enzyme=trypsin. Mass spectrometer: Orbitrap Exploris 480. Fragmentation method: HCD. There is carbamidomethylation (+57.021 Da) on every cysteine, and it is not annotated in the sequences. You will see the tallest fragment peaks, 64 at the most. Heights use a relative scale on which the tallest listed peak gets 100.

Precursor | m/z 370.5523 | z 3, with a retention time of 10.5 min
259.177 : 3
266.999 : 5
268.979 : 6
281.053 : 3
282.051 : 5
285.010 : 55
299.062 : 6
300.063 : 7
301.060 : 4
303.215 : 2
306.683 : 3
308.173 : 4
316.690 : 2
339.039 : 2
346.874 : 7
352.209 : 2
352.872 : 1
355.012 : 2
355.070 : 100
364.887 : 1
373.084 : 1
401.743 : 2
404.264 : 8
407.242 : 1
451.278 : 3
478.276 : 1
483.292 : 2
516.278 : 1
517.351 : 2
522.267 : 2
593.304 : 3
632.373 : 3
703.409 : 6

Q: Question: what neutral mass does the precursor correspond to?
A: 1108.635 Da, where the mass equals 3 times (m/z − 1.00728).

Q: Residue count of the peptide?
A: Length: 10 residues.

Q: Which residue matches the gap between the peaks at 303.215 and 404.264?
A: Observed difference: 101.049. Matching residue: threonine (T). Residue mass: 101.048.

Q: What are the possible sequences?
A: AHVVADITKR - very high, 99%

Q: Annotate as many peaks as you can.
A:
y4²⁺: 259.177
y2: 303.215
b3: 308.173
y5²⁺: 316.690
y9³⁺: 346.874
y6²⁺: 352.209
y7²⁺: 401.743
y3: 404.264
b4: 407.242
y8²⁺: 451.278
b5: 478.276
y4: 517.351
b6: 593.304
y5: 632.373
y6: 703.409